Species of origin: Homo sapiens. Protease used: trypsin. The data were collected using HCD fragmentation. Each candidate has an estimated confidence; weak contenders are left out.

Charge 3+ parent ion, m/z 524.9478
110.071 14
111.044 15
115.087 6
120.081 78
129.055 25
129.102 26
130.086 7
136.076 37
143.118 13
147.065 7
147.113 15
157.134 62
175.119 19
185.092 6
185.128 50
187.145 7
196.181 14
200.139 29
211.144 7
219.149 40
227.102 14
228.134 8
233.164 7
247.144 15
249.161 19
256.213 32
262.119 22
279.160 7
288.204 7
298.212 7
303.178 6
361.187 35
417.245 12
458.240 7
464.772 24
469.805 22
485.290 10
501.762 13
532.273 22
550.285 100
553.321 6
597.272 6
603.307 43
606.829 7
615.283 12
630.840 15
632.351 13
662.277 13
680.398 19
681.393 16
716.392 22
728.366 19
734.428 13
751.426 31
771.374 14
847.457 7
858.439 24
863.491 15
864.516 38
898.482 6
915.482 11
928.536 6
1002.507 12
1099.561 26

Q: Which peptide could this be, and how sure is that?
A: VFNIPSSFQIHQR - almost certain

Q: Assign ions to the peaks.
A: 110.07 is Imm-H; 120.08 is Imm-F; 175.12 is y1; 219.15 is a2; 247.14 is b2; 303.18 is y2; 361.19 is b3; 458.24 is y7 2+; 501.76 is y8 2+; 550.29 is y9 2+; 553.32 is y4; 606.83 is y10 2+; 728.37 is b7-NH3; 915.48 is y7; 1002.51 is y8; 1099.56 is y9

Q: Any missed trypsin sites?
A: None.

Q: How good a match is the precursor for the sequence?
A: Calculated m/z 524.9476 implies an error of +0.5 ppm.

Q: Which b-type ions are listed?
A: b2 and b3.

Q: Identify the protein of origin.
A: Zinc finger protein 124 (ZNF124, Q15973), residues 130 to 142.